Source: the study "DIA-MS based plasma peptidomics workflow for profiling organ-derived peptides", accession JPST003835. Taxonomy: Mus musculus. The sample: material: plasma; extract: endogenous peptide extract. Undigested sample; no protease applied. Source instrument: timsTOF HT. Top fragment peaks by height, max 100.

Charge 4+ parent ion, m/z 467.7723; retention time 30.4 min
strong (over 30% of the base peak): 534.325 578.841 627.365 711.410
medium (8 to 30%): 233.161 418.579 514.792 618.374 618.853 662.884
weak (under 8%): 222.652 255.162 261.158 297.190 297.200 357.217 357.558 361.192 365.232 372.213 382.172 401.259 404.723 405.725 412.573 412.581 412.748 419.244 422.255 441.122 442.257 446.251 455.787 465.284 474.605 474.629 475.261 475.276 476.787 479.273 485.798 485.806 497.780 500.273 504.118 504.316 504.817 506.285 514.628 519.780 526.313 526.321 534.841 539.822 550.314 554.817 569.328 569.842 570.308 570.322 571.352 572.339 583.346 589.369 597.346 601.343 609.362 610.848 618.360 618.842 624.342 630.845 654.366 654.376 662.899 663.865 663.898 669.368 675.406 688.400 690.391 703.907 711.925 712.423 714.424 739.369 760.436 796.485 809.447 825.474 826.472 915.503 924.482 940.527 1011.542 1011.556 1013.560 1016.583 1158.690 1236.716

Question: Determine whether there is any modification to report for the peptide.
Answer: No, none to report.

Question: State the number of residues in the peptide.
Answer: Number of residues: 16.

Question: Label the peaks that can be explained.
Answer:
361.19: y2 +RW
365.23: y5^2 +VLR
422.26: y6^2 +N
479.27: y7^2 +N
514.79: y8^2 +A
578.84: y9^2 +K
627.37: y10^2 +P
418.58: y10^3
662.88: y11^2 +A
442.26: y11^3
711.41: y12^2 +P
474.61: y12^3
570.31: b11^2
500.27: y3-17
712.42: y5-17
826.47: y6-17
940.53: y7-17
1011.54: y8-17
506.29: y8-17^2
570.32: y9-17^2
1236.72: y10-17
618.85: y10-17^2
654.37: y11-17^2
597.35: b6-18
610.85: b12-18^2
261.16: int FL
297.19: int APK
465.28: int PAPKA

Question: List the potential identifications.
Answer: SVFLPAPKANNVLRRW
Reliability: 99%

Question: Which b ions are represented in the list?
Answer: b11.